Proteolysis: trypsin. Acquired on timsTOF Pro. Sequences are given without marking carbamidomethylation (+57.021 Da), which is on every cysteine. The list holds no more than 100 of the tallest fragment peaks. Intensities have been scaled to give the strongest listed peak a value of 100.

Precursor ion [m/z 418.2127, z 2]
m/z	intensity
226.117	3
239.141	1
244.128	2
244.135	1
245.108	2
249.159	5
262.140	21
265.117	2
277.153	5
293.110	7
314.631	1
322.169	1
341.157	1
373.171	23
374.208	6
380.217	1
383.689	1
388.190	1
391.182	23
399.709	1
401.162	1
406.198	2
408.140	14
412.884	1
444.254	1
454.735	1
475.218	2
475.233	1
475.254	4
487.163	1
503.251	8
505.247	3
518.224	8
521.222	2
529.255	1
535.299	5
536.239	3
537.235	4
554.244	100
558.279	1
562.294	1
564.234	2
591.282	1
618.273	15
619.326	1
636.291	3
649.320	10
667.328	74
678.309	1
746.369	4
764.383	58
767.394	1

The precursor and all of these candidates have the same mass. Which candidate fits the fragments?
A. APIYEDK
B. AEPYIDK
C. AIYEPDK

(A)
Matches among the b and y ions: 5 for A, 2 for B and 2 for C.

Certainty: high
Marked peaks:
- y2-H2O, 244.128
- internal-IY-CO, 249.159
- y2, 262.140
- internal-IY, 277.153
- y3-H2O, 373.171
- internal-PIY, 374.208
- y3, 391.182
- internal-IYE, 406.198
- internal-YED, 408.140
- internal-PIYE, 503.251
- internal-IYED, 521.222
- y4-H2O, 536.239
- y4, 554.244
- internal-PIYED, 618.273
- y5-H2O, 649.320
- y5, 667.328
- y6-H2O, 746.369
- y6, 764.383